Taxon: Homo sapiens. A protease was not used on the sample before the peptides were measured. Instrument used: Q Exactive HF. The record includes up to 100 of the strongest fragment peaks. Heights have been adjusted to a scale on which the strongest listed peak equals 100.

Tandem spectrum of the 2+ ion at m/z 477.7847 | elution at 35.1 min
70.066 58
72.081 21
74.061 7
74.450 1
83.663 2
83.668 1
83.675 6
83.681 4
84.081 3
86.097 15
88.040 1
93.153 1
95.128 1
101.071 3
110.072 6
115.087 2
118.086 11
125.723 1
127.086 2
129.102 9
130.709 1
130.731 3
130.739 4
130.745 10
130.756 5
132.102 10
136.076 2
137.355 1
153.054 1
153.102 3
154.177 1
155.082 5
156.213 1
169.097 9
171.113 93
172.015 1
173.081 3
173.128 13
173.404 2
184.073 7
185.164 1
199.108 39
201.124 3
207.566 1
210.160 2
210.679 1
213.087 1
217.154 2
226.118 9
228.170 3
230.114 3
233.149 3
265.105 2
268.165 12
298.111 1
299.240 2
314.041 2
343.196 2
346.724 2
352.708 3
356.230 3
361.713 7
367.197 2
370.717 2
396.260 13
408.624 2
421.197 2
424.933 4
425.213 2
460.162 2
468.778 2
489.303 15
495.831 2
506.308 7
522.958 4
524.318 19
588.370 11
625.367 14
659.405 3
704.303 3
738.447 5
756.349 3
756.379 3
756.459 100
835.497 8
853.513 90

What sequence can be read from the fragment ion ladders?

Neutral precursor mass: 953.555 Da, from m/z 477.7847 at charge 2+.

For the y series, read from the C-terminus and start from water plus a proton (19.018):
y1 132.102: +113.084 = L/I
y2 233.149: +101.047 = T
y4 489.303: +256.154 = possibly K + Q
y5 588.370: +99.067 = V
y6 659.405: +71.035 = A
y7 756.459: +97.054 = P
y8 853.513: +97.054 = P
Spacing between the final y ion and MH+: 101.05 = T

b series (read from the N-terminus; start 1.007, a proton):
b2 199.108: +198.101 = possibly P + T
b4 367.197: +168.089 = possibly A + P

That gives TPPAV<256.154>TL; these steps do not settle the rest. Any L could be I.

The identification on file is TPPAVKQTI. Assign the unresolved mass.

256.154: KQ, 256.154 by calculation
Total: 953.555 Da calculated, 953.555 Da from the precursor.

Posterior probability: 99%
Fragment ions: 756.459 = y7+, 171.113 = a2+, 853.513 = y8+, 70.066 = P immonium, 199.108 = b2+, 72.081 = V immonium, 524.318 = internal-PAVKQ, 86.097 = L/I immonium, 489.303 = y4+, 625.367 = internal-PAVKQT, 396.260 = internal-PAVK, 268.165 = a3+, 588.370 = y5+, 132.102 = y1+, 169.097 = internal-PA, 835.497 = y8-H2O+, 74.061 = a1+, 361.713 = b7++, 738.447 = y7-H2O+, 659.405 = y6+, 233.149 = y2+, 228.170 = internal-VK, 101.071 = Q immonium, 356.230 = internal-VKQ, 352.708 = b7-H2O++, 84.081 = K-NH3 immonium, 230.114 = internal-QT, 468.778 = precursor-H2O++, 367.197 = b4+, 343.196 = y3-H2O+